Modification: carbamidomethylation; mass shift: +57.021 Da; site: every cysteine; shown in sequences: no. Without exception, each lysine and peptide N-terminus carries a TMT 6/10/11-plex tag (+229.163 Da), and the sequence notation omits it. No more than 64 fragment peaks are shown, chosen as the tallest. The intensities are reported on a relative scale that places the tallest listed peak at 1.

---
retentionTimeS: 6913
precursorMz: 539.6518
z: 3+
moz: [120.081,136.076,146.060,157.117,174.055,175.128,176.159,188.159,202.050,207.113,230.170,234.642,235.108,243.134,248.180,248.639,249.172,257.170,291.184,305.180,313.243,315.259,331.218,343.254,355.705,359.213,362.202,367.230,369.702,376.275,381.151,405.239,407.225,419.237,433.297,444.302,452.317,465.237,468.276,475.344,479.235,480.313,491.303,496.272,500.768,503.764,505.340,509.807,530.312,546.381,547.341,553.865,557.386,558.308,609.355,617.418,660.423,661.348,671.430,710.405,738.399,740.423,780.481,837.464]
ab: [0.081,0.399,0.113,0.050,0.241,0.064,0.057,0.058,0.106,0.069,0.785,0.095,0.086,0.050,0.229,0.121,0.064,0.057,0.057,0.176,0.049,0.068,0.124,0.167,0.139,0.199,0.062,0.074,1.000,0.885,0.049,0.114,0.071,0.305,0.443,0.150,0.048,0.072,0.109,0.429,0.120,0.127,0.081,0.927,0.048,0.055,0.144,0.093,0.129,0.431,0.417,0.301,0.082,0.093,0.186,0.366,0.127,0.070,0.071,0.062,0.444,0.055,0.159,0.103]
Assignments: 376.275 [y1 +K] | 475.344 [y2 +V] | 546.381 [y3 +A] | 617.418 [y4 +A] | 780.481 [y5 +Y] | 359.213 [b1 +E] | 496.272 [b2 +H] | 248.639 [b2++] | 609.355 [b3 +L] | 305.180 [b3++] | 738.399 [b4 +E] | 369.702 [b4++] | 837.464 [b5 +V] | 419.237 [b5++] | 500.768 [b6++ +Y] | 331.218 [a1] | 468.276 [a2] | 710.405 [a4] | 207.113 [int(YA-CO)] | 235.108 [int(YA)] | 243.134 [int(LE)] | 136.076 [Imm-Y] | 230.170 [cleaved tag]
Best match: EHLEVYAAVK
Match probability: 0.99
Also possible: none close
Modified residues: only the fixed ones | Elemental formula: C69[13C]8H123N15[15N]2O20 | Calculated monoisotopic mass: 1615.9339 Da | Precursor error: -0.2 ppm | Bond coverage: 9 of 9 | Protein match: ATP-binding cassette sub-family A member 6 (ABCA6, Q8N139) | Location: 1373-1382 | Neutral mass: 1615.934 Da

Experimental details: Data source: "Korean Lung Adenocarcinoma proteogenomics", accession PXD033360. Sample source (organism): Homo sapiens. Experimental condition: material: lung tissue; clinical group: never-smoker lung adenocarcinoma without EGFR or ALK alteration; extract: tryptic peptides, high-pH reversed-phase fraction, global proteome; fraction: 10. The digestion used trypsin. Instrument: Q Exactive, HCD.